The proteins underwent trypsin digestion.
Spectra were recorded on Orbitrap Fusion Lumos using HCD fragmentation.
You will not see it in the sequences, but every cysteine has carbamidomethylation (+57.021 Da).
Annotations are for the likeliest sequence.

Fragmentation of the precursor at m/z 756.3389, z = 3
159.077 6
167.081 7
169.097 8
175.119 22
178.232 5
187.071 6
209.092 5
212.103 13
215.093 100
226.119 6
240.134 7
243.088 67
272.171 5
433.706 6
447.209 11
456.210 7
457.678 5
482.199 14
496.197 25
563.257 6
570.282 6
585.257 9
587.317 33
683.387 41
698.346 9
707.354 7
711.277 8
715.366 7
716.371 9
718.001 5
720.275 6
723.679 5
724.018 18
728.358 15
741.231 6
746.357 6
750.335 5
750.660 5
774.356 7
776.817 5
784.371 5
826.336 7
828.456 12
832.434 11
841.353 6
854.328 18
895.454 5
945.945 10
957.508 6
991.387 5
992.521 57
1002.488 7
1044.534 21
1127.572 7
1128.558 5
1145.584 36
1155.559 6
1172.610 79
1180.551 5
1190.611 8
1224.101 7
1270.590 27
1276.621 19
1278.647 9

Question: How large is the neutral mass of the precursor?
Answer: Evaluating 3 × (m/z − 1.00728) gives 2265.995 Da.

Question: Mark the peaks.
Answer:
175.119,y1+
587.317,y5+
715.366,y6+
828.456,y7+
957.508,y8+
1044.534,y9+
1145.584,y10+
1276.621,y11+
707.354,y12++
741.231,b6+
854.328,b7+
991.387,b8+
496.197,b8++
720.275,b12++
776.817,b13++
570.282,y5-NH3+
698.346,y6-NH3+
1127.572,y10-H2O+
1128.558,y10-NH3+
447.209,b8-H3PO4++
563.257,b10-H3PO4++
711.277,b12-H2O++
723.679,precursor-H3PO4+++
750.335,precursor-H2O+++
750.660,precursor-NH3+++

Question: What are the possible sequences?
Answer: GRS(+79.97)AECLHMTSELQPSLDR
Confidence in the match: near certain, 99%

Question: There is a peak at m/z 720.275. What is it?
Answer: What appears at m/z 720.275 is b12++, namely the first 12 residues (GRSAECLHMTSE), charge 2+.

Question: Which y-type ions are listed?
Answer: y1, y5, y6, y7, y8, y9, y10, y11 and y12.

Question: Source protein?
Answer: Regulating synaptic membrane exocytosis protein 1 (Rims1, Q99NE5), residues 864 to 882.

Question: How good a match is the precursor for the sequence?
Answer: The calculated m/z comes out at 756.3363, for an error of +3.4 ppm.